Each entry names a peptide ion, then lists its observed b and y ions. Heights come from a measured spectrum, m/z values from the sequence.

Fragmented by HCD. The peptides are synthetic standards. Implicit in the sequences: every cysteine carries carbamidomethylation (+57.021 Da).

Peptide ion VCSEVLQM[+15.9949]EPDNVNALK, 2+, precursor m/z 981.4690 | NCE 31
147.113 100 y1
260.197 34 y2
445.277 24 y4
476.181 7 b4
658.388 30 y6
870.468 73 y8
963.427 36 b8
999.511 93 y9
1146.546 35 y10
1189.523 29 b10
1274.604 48 y11
1387.689 60 y12

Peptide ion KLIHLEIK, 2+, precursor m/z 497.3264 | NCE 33
147.113 100 y1
242.186 16 b2
260.197 60 y2
320.195 7 y5(2+)
355.270 7 b3
367.732 12 b6(2+)
389.239 17 y3
433.279 7 y7(2+)
492.329 13 b4
502.324 26 y4
605.413 8 b5
639.382 53 y5
734.456 44 b6
752.466 60 y6
847.540 9 b7
865.551 45 y7

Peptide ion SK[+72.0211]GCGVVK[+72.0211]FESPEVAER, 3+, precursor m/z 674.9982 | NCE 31
173.092 2 b3(2+)
175.119 42 y1
188.103 2 y3(2+)
288.155 24 b2
304.162 9 y2
345.177 14 b3
350.685 48 y6(2+)
375.199 20 y3
380.687 24 b7(2+)
394.201 6 y7(2+)
474.267 26 y4
505.208 2 b4
562.229 11 b5
603.310 19 y5
632.314 8 y10(2+)
661.297 9 b6
681.849 1 y11(2+)
700.362 100 y6
760.366 1 b7
787.394 94 y7
868.420 1 y15(2+)
916.437 50 y8
924.938 1 b16(2+)
1063.505 29 y9
1107.550 1 b9
1263.622 1 y10

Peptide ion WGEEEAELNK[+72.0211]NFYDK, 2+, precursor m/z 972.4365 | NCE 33
147.113 39 y1
244.108 75 b2
262.140 62 y2
373.151 45 b3
425.203 59 y3
502.193 20 b4
572.271 63 y4
631.236 17 b5
686.314 100 y5
702.273 16 b6
831.316 13 b7
886.430 84 y6
1000.473 97 y7
1113.557 94 y8
1242.600 70 y9
1313.637 79 y10
1442.680 43 y11
1571.722 23 y12
1757.786 26 y14

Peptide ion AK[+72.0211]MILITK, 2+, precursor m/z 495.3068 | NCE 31
147.113 84 y1
248.160 39 y2
272.160 74 b2
361.245 24 y3
403.201 19 b3
459.788 12 y7(2+)
474.329 19 y4
516.285 15 b4
587.413 25 y5
629.369 4 b5
718.453 100 y6
843.501 4 b7
918.569 5 y7

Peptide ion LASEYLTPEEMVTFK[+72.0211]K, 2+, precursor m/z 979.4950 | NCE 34
147.113 10 y1
185.128 20 b2
272.160 11 b3
347.229 21 y2
401.203 9 b4
494.297 15 y3
564.266 8 b5
595.345 37 y4
694.413 11 y5
825.454 11 y6
954.496 8 y7
1180.592 100 y9
1264.577 21 b11
1281.640 47 y10
1394.724 20 y11
1557.787 8 y12
1686.829 4 y13

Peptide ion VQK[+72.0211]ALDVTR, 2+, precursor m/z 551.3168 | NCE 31
175.119 33 y1
228.134 48 b2
276.167 9 y2
375.235 36 y3
428.250 25 b3
437.753 9 y7(2+)
490.262 18 y4
499.287 6 b4
501.783 7 y8(2+)
603.346 35 y5
674.383 78 y6
826.467 1 b7
874.499 100 y7
1002.558 5 y8